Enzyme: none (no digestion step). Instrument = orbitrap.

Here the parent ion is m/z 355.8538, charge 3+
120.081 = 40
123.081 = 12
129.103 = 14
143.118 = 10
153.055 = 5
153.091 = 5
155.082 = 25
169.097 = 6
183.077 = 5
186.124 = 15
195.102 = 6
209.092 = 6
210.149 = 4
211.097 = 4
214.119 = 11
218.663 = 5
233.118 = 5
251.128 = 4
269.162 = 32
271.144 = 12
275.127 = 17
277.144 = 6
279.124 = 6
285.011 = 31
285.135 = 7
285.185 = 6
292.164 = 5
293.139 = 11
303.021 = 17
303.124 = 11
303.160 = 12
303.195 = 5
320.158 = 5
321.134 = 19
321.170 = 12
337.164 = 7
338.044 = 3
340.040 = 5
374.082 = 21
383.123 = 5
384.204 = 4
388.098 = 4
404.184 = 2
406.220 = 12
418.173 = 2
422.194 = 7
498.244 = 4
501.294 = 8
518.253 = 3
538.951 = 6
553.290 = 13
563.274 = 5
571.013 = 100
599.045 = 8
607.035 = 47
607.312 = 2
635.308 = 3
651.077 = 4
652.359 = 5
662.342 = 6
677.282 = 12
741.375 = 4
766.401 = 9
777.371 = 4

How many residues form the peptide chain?
Peptide length = 9 residues.

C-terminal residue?
Leucine or isoleucine, L/I.

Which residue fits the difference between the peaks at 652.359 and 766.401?
Between the peaks lies a gap of 114.042, matching asparagine (N), for which the residue mass is 114.043.

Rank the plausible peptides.
EAVNVFHHL
Conf.: firm, 99%

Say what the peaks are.
120.081 is Imm-F | 183.077 is b2-H2O | 269.162 is y2 | 406.220 is y3 | 553.290 is y4 | 652.359 is y5 | 766.401 is y6

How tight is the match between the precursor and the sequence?
The computed m/z is 355.8541; the error is therefore -0.7 ppm.